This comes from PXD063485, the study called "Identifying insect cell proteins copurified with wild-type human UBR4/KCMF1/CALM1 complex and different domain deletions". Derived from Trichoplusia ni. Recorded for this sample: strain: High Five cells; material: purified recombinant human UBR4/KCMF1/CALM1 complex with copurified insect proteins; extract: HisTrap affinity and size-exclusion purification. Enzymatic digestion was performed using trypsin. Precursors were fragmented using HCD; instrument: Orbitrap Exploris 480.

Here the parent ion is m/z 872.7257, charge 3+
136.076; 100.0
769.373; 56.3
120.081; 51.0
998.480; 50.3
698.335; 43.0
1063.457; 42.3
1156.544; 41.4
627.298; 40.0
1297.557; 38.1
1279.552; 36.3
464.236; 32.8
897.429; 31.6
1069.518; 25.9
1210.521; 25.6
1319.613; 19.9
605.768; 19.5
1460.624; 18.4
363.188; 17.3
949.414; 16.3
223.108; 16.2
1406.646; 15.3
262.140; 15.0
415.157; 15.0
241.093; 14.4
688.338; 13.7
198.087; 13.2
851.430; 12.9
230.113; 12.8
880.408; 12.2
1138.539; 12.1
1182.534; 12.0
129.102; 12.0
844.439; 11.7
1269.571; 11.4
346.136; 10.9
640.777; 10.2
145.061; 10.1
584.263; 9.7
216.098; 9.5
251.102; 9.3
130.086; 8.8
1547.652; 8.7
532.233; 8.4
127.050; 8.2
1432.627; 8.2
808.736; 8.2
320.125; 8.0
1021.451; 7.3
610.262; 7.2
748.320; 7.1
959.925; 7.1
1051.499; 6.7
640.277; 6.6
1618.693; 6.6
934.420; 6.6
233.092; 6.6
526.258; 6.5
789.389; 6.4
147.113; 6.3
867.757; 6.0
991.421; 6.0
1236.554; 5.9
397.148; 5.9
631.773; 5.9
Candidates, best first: {"(carb)-TNSSVRTC(cam)NFSYSATQAAYTTDK": 0.85, "something else": 0.15}
Modifications: carbamylation on the N-terminus and carbamidomethylation on C8 | Elemental formula: C108H166N32O42S | Theoretical neutral mass: 2615.1558 Da | Precursor mass error: -0.2 ppm | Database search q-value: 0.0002 | Protein match: Eukaryotic translation initiation factor 3 subunit I (LOC113494477, A0A7E5VK21) | Position in protein: 92-114 | Organism: Trichoplusia ni | Precursor neutral mass: 2615.155 Da
Peak annotations: y1 147.11, y2 262.14, y3 363.19, y4 464.24, y5 627.30, y6 698.34, y7 769.37, y8 897.43, y9 998.48, y10 1069.52, y11 1156.54, y12 1319.61, y13 1406.65, y22(2+) 1236.55, b1 145.06, b3 346.14, b5 532.23, b6 688.34, b7 789.39, b8 949.41, b9 1063.46, b10 1210.52, b10(2+) 605.77, b11 1297.56, b12 1460.62, b13 1547.65, b14 1618.69, b17(2+) 959.93, y1-18 129.10, y1-17 130.09, y8-17 880.41, y10-18 1051.50, y10-18(2+) 526.26, y11-18 1138.54, b2-18 241.09, b4-18 415.16, b11-18 1279.55, b11-18(2+) 640.28, b11-17(2+) 640.78, a10 1182.53, a11 1269.57, a12 1432.63, int(SY-28) 223.11, int(TQ) 230.11, int(SY-18) 233.09, int(SY) 251.10, immonium F 120.08, immonium Y 136.08